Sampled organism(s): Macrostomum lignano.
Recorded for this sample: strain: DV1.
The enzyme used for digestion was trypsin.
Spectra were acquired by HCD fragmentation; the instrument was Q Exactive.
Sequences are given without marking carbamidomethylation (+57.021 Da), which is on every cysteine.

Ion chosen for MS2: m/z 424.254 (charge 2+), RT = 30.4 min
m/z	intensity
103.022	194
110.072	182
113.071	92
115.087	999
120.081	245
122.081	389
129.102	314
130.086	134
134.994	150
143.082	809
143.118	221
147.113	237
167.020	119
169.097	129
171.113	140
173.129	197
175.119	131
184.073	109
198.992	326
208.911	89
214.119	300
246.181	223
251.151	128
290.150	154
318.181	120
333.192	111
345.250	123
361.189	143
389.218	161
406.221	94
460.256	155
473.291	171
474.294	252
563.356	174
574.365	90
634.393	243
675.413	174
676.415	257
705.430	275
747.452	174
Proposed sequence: AAAAAFVVK
Posterior probability: 90%
Calculated monoisotopic mass: 846.4963 Da
Matched intensity: 53%
Cleavages seen: 6 of 8
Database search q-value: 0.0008
Observed mass: 846.493 Da
Order taken from the database: A5-F6
Explained peaks: 147.11: y1+, 246.18: y2+, 345.25: y3+, 563.36: y5+, 634.39: y6+, 705.43: y7+, 143.08: b2+, 214.12: b3+, 129.10: y1-H2O+, 130.09: y1-NH3+, 115.09: a2+, 290.15: int. AAF, 318.18: int. AFV, 361.19: int. AAAF, 389.22: int. AAFV, 120.08: imm. F